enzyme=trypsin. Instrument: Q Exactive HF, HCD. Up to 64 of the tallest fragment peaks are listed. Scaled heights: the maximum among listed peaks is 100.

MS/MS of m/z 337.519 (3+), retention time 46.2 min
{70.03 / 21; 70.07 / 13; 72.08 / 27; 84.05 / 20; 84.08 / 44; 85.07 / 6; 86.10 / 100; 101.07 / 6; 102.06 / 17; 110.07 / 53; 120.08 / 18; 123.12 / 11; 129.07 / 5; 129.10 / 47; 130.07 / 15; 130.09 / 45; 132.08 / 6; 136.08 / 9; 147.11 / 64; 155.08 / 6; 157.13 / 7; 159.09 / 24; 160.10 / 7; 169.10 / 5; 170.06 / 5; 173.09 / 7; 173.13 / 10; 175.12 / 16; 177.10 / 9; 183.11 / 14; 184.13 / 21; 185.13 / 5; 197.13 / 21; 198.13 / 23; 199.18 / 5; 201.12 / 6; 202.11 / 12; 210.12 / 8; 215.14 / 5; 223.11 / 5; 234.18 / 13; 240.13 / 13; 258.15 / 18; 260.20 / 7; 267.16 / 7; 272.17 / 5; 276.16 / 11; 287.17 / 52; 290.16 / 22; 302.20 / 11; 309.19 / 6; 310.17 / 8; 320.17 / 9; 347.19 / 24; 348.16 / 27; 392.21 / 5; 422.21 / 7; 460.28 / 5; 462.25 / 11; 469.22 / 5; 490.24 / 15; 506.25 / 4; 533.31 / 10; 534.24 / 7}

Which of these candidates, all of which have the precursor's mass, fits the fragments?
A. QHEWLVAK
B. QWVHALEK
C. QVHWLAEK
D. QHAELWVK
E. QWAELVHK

Final answer: C, QVHWLAEK. The b and y ion matches total 1 for A, 3 for B, 5 for C, 1 for D and 1 for E.

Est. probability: 99%
Marked peaks: 72.08 = imm V | 84.05 = imm E-H2O | 84.08 = imm K-NH3 | 86.10 = imm L/I | 101.07 = a1 | 102.06 = imm E | 110.07 = imm H | 129.10 = y1-H2O | 130.09 = y1-NH3 | 147.11 = y1 | 157.13 = internal LA-CO | 159.09 = imm W | 185.13 = internal LA | 210.12 = b2-H2O | 258.15 = y2-H2O | 276.16 = y2 | 347.19 = y3 | 348.16 = b3-NH3 | 392.21 = y6++ | 460.28 = y4